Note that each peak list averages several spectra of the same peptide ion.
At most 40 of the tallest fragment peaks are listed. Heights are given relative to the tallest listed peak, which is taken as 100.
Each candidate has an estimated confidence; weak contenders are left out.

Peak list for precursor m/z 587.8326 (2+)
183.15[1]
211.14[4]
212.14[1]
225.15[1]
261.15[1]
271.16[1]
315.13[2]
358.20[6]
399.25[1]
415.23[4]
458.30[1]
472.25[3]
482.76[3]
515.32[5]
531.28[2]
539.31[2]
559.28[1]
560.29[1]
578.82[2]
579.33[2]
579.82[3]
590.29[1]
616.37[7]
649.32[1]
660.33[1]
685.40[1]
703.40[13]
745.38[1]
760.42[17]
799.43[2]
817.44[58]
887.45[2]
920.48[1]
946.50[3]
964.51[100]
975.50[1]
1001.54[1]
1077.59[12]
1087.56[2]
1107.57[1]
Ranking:
1. PIFGGSTGGLLR (99%)
Modifications: none; Monoisotopic mass: 1173.6506 Da; Explained intensity: 91%
What each peak is:
183.15[1] <a2>
211.14[4] <b2>
212.14[1] <b2 13C>
225.15[1] <unassigned>
261.15[1] <int. IF>
271.16[1] <unassigned>
315.13[2] <unassigned>
358.20[6] <b3>
399.25[1] <unassigned>
415.23[4] <b4>
458.30[1] <y4>
472.25[3] <b5>
482.76[3] <y10²⁺>
515.32[5] <y5>
531.28[2] <a6>
539.31[2] <unassigned>
559.28[1] <b6>
560.29[1] <unassigned>
578.82[2] <p-H2O²⁺>
579.33[2] <unassigned>
579.82[3] <unassigned>
590.29[1] <unassigned>
616.37[7] <y6>
649.32[1] <unassigned>
660.33[1] <b7>
685.40[1] <unassigned>
703.40[13] <y7>
745.38[1] <unassigned>
760.42[17] <y8>
799.43[2] <y9-H2O>
817.44[58] <y9>
887.45[2] <b10>
920.48[1] <unassigned>
946.50[3] <y10-H2O>
964.51[100] <y10>
975.50[1] <unassigned>
1001.54[1] <unassigned>
1077.59[12] <y11>
1087.56[2] <unassigned>
1107.57[1] <unassigned>

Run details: Species sampled: Zea mays. The data were collected using CID fragmentation.